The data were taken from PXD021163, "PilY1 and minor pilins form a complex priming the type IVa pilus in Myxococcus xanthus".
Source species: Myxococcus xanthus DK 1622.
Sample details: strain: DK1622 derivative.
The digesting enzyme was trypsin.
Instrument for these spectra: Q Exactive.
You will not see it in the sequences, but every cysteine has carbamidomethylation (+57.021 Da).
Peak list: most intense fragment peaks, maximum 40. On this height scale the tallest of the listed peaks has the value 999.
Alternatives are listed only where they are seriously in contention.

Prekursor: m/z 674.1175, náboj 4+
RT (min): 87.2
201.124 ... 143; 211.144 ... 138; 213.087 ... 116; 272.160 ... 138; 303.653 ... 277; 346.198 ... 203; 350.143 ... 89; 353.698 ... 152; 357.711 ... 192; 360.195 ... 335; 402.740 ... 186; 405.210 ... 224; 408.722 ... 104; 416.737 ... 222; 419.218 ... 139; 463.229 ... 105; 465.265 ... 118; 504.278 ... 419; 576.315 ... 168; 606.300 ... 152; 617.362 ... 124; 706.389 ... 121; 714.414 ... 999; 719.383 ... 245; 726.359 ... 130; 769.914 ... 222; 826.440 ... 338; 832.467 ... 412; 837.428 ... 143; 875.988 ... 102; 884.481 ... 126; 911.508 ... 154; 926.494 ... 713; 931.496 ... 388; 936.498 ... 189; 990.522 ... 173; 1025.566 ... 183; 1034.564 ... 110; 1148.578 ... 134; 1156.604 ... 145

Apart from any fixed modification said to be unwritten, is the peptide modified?
Modifications to report: none.

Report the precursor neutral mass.
Result 2692.441 Da; calc: (m/z − 1.00728) × 4.

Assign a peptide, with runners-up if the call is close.
AGKPHDLLPLSGLTHMVPDPLVTER
Probability: 0.99
Alternatives: -

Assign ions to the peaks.
mz,ion
714.414,y6
926.494,y8
504.278,y4
832.467,b8
931.496,y17^2
360.195,b7^2
303.653,b6^2
719.383,b7
405.210,y3
416.737,b8^2
357.711,y6^2
1025.566,y9
990.522,b19^2
576.315,PHDLL internal
911.508,b9-18
606.300,b6
1156.604,y10
201.124,LS internal
211.144,LP internal
272.160,GLT internal
884.481,b17^2
617.362,y5
465.265,b9^2
213.087,PD internal
463.229,PHDL internal
350.143,PHD internal

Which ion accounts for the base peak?
Ion y6 is the peak at m/z 714.414: the last 6 residues (PLVTER), charge 1+.

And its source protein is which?
Peptidase, S9B (Dipeptidyl peptidase IV) subfamily (MXAN_6038, Q1CZK0), residues 697 to 721.

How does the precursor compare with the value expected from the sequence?
The calculated value is m/z 674.1165, and the resulting error is +1.4 ppm.

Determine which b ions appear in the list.
b6, b7, b8, b9, b17 and b19.